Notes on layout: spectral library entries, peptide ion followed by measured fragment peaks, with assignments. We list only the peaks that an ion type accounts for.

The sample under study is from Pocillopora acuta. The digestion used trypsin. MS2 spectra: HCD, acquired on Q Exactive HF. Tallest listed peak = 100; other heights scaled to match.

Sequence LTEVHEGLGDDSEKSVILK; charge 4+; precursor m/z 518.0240
147.113|100 = y1
652.670|62 = y18^3
542.949|61 = y15^3
260.197|51 = y2
813.922|45 = y15^2
187.144|41 = y3^2
745.389|37 = y14^2
215.139|33 = b2
575.970|31 = y16^3
509.795|29 = y9^2
366.178|27 = int EVH
559.380|27 = y5
197.128|27 = b2-H2O
680.869|26 = y13^2
452.280|22 = y8^2
242.186|21 = y2-H2O
467.225|20 = int TEVH
Certainty: very strong, 99%

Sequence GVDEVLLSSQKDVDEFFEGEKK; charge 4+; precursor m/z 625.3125
886.918|100 = y15^2
943.466|85 = y16^2
1000.006|63 = y17^2
737.383|52 = y6
590.318|45 = y5
1342.626|39 = y11
1128.517|33 = y9
461.279|32 = y4
1013.484|31 = y8
843.401|30 = y14^2
1049.540|29 = y18^2
884.457|28 = y7
275.207|28 = y2
Certainty: very strong, 99%

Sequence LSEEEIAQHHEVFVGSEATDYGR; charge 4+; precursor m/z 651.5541
395.203|100 = y3
611.278|90 = y5
510.230|75 = y4
682.314|62 = y6
775.366|59 = b13^2
701.833|49 = b12^2
887.920|37 = b16-H2O^2
937.397|26 = y9-H2O
853.410|26 = b15^2
825.399|25 = b14^2 M+1
201.123|22 = b2
824.900|20 = b14^2
217.081|19 = int SE
664.308|19 = y6-H2O
232.140|18 = y2
961.449|16 = b17^2
793.345|16 = y7-H2O
952.443|15 = b17-H2O^2
896.924|14 = b16^2
955.418|13 = y9
588.251|13 = b5
199.071|12 = int SE-H2O
259.091|11 = int EE
183.112|11 = b2-H2O
189.087|10 = int SE-CO
312.155|10 = b3-H2O
880.377|10 = y8-H2O
766.356|9 = b13-H2O^2
Certainty: very strong, 99%

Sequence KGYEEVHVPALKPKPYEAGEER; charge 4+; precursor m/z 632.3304
792.923|100 = y14^2
1175.569|55 = y10
422.204|49 = b7^2
706.341|39 = b6
843.398|28 = b7
950.420|28 = y8
528.953|20 = y14^3
942.466|19 = b8
226.155|16 = int KP
282.180|15 = int PAL
175.119|15 = y1
304.161|15 = y2
588.286|12 = y10^2
186.124|11 = b2
242.187|11 = int LK
800.077|11 = y21^3
413.689|10 = b7-NH3^2
475.714|9 = y8^2
237.135|9 = int VH
607.270|7 = b5
561.265|7 = y5
853.369|7 = y7
744.393|6 = y13^2
410.273|6 = int PALK
Certainty: very strong, 99%

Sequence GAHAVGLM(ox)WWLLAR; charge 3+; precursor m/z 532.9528
159.092|100 = W immonium
472.324|85 = y4
844.482|57 = y6
658.404|54 = y5
606.335|49 = b7
753.371|34 = b8
175.119|33 = y1
359.238|29 = y3
110.071|26 = H immonium
493.250|15 = b6
337.160|15 = b4
199.180|12 = int LL-CO
939.456|12 = b9
436.230|12 = b5
266.124|12 = b3
246.155|12 = y2
143.118|10 = int AV-CO
689.375|8 = b8-CH4SO
227.175|7 = int LL
171.113|7 = int AV
229.126|6 = y2-NH3
911.452|6 = a9
Certainty: very strong, 99%